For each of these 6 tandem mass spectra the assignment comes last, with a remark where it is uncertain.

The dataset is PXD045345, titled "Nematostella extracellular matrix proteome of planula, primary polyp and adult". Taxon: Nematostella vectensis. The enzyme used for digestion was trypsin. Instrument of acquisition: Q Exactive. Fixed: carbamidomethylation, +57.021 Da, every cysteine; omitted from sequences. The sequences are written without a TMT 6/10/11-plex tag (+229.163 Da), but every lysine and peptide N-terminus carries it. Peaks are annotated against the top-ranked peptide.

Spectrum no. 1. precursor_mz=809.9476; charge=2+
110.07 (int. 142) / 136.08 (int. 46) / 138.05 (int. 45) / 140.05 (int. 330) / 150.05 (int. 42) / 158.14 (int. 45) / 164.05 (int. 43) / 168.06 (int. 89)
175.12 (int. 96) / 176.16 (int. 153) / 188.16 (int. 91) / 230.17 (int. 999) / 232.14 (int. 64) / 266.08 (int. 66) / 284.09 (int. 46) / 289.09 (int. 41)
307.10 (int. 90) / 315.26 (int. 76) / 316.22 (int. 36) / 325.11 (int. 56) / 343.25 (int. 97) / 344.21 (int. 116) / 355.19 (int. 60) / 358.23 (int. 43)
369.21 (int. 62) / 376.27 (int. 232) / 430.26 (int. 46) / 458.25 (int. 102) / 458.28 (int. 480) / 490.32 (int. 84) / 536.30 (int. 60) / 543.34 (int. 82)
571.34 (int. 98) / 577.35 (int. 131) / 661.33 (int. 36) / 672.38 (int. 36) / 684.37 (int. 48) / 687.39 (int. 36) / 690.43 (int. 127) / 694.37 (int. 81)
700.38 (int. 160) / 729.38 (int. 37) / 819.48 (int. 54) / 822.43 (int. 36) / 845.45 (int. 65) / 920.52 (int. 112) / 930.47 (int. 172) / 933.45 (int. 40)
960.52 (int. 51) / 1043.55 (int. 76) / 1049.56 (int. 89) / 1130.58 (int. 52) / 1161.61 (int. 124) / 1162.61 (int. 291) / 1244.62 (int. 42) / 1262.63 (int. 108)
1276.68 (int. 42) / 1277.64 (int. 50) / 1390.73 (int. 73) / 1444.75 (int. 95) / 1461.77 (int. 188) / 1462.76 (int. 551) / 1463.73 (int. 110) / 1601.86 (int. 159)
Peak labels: 376.27 (y1 +K) | 536.30 (y2 +C) | 694.37 (y4 +SA) | 822.43 (y5 +Q) | 1161.61 (y8 +PEL) | 343.25 (b1 +L) | 458.28 (b2 +D) | 684.37 (b4 +PE) | 315.26 (a1) | 230.17 (intact tag)
ID: LDPELQSACK (0.90)
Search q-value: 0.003; Taxon: Nematostella vectensis

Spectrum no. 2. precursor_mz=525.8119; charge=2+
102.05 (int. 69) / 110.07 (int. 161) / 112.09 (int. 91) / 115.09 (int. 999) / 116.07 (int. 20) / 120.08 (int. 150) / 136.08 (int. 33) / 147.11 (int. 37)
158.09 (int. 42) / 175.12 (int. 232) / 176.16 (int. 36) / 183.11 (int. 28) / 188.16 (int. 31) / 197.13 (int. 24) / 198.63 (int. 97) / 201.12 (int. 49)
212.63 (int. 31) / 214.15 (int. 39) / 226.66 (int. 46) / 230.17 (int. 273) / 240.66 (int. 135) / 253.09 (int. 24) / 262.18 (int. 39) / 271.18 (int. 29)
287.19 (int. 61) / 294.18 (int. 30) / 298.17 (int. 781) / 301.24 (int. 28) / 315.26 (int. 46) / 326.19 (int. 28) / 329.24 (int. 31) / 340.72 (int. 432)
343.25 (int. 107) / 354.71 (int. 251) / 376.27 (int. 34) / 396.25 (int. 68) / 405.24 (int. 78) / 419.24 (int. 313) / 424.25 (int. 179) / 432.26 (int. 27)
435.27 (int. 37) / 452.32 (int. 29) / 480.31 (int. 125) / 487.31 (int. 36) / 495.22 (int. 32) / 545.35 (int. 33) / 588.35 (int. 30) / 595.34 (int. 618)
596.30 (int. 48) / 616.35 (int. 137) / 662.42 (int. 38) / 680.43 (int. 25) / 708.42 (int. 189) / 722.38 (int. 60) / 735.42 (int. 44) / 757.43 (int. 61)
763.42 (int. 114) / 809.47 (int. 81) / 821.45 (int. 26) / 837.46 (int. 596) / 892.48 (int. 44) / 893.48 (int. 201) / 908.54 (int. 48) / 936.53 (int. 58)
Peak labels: 175.12 (y1 +R) | 435.27 (y3 +FI) | 722.38 (y6 +GTE) | 329.24 (b1 +V) | 487.31 (b3 +GT) | 616.35 (b4 +E) | 763.42 (b5 +F) | 158.09 (y1-NH3) | 271.18 (y2-NH3) | 301.24 (a1) | 588.35 (a4) | 735.42 (a5) | 102.05 (imm. E) | 112.09 (imm. R-NH3) | 120.08 (imm. F) | 230.17 (intact tag)
ID: VGTEFIR (0.60); else something else (0.40)

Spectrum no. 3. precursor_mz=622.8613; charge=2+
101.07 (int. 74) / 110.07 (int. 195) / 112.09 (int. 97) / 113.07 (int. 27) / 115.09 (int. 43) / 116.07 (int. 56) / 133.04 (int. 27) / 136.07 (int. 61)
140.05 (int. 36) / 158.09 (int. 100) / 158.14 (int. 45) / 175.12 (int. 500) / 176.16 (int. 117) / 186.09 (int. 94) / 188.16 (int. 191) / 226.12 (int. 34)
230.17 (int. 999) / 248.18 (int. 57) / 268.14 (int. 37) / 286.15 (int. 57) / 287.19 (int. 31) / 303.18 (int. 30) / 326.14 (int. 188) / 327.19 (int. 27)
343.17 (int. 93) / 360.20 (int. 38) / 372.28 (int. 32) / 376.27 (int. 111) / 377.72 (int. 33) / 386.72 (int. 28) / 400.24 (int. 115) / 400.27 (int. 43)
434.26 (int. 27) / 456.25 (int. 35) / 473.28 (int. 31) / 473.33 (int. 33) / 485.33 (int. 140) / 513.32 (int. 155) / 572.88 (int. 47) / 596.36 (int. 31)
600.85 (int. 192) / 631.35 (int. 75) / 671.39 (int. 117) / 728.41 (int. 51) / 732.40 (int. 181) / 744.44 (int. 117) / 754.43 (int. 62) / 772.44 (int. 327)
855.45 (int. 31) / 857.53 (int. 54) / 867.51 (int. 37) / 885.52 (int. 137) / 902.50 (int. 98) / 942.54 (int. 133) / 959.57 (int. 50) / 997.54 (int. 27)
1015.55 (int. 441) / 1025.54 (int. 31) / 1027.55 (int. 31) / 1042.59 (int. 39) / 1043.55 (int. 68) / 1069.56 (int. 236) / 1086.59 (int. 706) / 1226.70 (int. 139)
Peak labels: -
ID: unknown

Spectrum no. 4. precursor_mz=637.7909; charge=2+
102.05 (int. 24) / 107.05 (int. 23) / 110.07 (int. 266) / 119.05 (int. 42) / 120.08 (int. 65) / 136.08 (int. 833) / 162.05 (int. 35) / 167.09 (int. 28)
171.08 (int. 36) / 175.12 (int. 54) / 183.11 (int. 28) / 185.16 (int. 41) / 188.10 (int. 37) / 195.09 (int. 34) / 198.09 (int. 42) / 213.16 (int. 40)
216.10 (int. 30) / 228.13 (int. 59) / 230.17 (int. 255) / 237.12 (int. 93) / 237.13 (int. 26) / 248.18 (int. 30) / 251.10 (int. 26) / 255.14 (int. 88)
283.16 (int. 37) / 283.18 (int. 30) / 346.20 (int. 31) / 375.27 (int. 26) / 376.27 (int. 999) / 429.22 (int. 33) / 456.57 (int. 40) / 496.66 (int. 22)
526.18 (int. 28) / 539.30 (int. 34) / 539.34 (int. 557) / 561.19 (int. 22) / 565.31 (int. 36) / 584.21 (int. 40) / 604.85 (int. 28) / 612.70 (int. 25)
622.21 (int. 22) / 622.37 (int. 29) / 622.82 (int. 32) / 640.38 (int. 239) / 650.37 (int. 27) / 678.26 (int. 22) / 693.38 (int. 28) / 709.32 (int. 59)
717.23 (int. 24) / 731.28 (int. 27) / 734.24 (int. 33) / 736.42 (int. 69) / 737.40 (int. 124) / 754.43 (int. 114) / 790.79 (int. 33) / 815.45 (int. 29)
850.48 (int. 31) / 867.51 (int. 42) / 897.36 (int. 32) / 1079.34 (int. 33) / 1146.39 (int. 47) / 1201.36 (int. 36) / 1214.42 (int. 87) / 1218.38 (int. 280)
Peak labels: -
ID: not identified

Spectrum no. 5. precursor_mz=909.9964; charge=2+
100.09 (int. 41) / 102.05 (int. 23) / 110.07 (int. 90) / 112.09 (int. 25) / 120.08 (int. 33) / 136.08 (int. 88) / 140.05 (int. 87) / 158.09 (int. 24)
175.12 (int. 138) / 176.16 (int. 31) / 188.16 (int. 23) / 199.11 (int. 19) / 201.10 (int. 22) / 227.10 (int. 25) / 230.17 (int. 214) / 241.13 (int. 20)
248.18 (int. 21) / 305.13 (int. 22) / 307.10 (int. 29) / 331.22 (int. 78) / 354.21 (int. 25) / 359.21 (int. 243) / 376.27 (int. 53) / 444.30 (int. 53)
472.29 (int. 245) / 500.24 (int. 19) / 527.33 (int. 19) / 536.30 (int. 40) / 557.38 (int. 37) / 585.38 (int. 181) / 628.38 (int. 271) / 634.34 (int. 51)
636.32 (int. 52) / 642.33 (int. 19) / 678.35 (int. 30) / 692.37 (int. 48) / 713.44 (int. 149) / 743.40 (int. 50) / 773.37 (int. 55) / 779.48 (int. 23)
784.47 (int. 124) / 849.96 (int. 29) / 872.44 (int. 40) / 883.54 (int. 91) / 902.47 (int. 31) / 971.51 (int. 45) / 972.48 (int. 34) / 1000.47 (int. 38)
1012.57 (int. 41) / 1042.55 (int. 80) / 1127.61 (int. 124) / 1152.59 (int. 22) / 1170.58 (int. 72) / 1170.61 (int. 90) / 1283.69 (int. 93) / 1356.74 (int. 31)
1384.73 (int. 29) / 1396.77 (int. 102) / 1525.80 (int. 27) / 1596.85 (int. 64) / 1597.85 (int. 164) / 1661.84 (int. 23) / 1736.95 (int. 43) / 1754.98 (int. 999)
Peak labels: 175.12 (y1 +R) | 692.37 (y6) | 359.21 (b1 +E) | 472.29 (b2 +L) | 585.38 (b3 +I) | 713.44 (b4 +Q) | 784.47 (b5 +A) | 883.54 (b6 +V) | 1012.57 (b7 +E) | 1127.61 (b8 +D) | 1384.73 (b11 +TGV) | 158.09 (y1-NH3) | 305.13 (y2-NH3) | 527.33 (y5-CH4SO) | 628.38 (y6-CH4SO) | 743.40 (y7-CH4SO) | 872.44 (y8-CH4SO) | 971.51 (y9-CH4SO) | 1042.55 (y10-CH4SO) | 1170.61 (y11-CH4SO) | 1283.69 (y12-CH4SO) | 1396.77 (y13-CH4SO) | 331.22 (a1) | 444.30 (a2) | 557.38 (a3) | 102.05 (imm. E) | 112.09 (imm. R-NH3) | 230.17 (intact tag)
ID: ELIQAVEDTGVIM[Oxidation]R (0.95)
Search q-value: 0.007; Taxon: Nematostella vectensis

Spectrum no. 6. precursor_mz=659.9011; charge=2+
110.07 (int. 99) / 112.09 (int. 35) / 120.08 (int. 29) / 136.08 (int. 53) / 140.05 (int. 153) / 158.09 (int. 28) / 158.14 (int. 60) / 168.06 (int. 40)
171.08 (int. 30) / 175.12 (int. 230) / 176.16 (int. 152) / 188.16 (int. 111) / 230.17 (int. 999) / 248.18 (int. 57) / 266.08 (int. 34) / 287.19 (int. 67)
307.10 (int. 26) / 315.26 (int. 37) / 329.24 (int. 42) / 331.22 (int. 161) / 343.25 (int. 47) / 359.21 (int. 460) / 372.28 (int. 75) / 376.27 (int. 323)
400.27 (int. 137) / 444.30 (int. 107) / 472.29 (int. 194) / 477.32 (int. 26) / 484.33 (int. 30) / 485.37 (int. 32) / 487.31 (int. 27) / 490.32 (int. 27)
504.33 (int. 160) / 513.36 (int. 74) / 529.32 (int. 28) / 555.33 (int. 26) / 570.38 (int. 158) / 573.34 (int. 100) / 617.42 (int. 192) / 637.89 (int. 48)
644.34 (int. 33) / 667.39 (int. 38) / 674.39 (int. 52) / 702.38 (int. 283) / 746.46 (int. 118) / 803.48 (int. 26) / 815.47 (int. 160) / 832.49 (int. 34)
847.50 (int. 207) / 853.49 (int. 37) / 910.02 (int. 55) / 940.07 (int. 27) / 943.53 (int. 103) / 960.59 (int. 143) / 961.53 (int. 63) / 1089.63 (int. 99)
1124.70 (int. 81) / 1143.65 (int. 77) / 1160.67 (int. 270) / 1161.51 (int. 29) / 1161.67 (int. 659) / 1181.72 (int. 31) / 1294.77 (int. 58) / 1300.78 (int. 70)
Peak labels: 376.27 (y1 +K) | 504.33 (y2 +Q) | 617.42 (y3 +L) | 746.46 (y4 +E) | 847.50 (y5 +T) | 960.59 (y6 +I) | 359.21 (b1 +E) | 472.29 (b2 +I) | 573.34 (b3 +T) | 702.38 (b4 +E) | 815.47 (b5 +L) | 943.53 (b6 +Q) | 487.31 (y2-NH3) | 555.33 (b3-H2O) | 331.22 (a1) | 444.30 (a2) | 674.39 (a4) | 230.17 (intact tag)
ID: EITELQK (0.95)
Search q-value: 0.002; Taxon: Nematostella vectensis